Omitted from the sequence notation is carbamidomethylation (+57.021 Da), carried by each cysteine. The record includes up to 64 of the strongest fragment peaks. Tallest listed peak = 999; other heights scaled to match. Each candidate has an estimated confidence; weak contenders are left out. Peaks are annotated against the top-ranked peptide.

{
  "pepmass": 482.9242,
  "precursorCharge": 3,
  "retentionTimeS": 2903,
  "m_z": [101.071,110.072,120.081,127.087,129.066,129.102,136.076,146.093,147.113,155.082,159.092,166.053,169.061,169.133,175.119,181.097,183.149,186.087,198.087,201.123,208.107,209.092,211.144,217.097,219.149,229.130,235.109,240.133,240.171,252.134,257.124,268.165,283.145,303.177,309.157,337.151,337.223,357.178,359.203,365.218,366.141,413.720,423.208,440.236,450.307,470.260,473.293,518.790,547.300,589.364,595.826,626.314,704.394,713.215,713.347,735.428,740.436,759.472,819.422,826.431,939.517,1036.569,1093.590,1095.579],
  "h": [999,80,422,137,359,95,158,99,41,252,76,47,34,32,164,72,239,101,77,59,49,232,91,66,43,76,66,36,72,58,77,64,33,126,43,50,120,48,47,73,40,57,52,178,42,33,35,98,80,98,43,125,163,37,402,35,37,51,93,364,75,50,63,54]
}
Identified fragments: none
Candidates, best first: not identified
Measured neutral mass: 1445.751 Da

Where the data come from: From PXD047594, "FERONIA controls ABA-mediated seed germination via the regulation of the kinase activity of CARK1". The sample comes from Arabidopsis thaliana. IP pull-down proteins on beads denatured in GdmCl, filter-aided trypsin digestion (10 kDa), C18 stage-tip desalting; nanoLC C18 90 min gradient on Q Exactive HF-X, positive DDA top-20 HCD. Experimental condition: material: immunoprecipitated protein; extract: immunoprecipitation, tryptic digest. Protein cleavage by trypsin. Peptide fragmentation: HCD.